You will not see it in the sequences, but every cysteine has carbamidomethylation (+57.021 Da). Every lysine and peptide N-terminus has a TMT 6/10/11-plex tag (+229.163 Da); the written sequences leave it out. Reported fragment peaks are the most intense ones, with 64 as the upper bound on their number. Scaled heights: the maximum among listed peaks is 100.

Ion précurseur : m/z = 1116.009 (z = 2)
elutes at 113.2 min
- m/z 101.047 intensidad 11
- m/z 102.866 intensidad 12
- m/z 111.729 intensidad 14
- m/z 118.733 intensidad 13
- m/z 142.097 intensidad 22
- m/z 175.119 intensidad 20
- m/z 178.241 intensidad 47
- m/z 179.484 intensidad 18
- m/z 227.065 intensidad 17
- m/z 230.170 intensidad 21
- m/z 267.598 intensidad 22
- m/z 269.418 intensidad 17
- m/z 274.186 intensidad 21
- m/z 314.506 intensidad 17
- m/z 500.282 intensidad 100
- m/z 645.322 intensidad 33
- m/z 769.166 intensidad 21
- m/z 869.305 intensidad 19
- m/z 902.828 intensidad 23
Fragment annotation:
- 175.119: y1
- 230.170: whole tag
- 274.186: y2
- 500.282: y4
- 645.322: b3
Possible peptides:
  WNDNCPNWNSVDPEVR, good, 90%
Monoisotopic mass: 2230.0065 Da
Cleavages seen: 4 of 15
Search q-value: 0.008
Taxon: Felis catus
Observed mass: 2230.003 Da
Order not shown by the fragments: W1-D3, N4-D12, P13-E14

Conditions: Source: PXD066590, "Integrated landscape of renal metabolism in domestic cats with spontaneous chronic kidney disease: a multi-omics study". The origin of the sample is Felis catus. The proteins were cleaved with trypsin. Instrument used: Orbitrap Fusion Lumos.